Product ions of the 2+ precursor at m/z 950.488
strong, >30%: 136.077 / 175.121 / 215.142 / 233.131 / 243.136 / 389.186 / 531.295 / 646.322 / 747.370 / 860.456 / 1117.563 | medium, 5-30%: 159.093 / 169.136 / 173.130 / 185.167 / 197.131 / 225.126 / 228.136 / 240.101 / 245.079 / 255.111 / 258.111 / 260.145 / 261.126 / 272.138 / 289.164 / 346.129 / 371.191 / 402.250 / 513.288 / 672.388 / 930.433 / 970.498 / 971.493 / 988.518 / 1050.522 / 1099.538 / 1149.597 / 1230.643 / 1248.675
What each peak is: 175.121 [y1 +R], 289.164 [y2 +N], 402.250 [y3 +I], 531.295 [y4 +E], 646.322 [y5 +D], 747.370 [y6 +T], 860.456 [y7 +L], 988.518 [y8 +Q], 1117.563 [y9 +E], 1230.643 [y10 +I], 272.138 [y2-NH3], 513.288 [y4-H2O], 970.498 [y8-H2O], 971.493 [y8-NH3], 197.131 [internal LT-H2O], 215.142 [internal LT], 225.126 [internal IE-H2O], 228.136 [internal IN], 240.101 [internal EQ-H2O], 243.136 [internal IE], 245.079 [internal DE], 258.111 [internal EQ], 346.129 [internal TDE], 371.191 [internal QIE]
Top candidate: [+42.0106]-GSIQIEIEQLTDEINR
Conf.: firm
Elemental formula: C80H134N22O31
Calculated monoisotopic mass: 1898.9585 Da
Share of listed intensity explained: 65%
Backbone bonds with an ion: 10 of 15
Order not shown by the fragments: G1-E6

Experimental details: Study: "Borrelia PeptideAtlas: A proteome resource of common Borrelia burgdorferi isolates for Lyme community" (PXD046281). Taxonomy: Borreliella burgdorferi. Recorded for this sample: strain: B31; time: stationary phase; method: Q Exactive.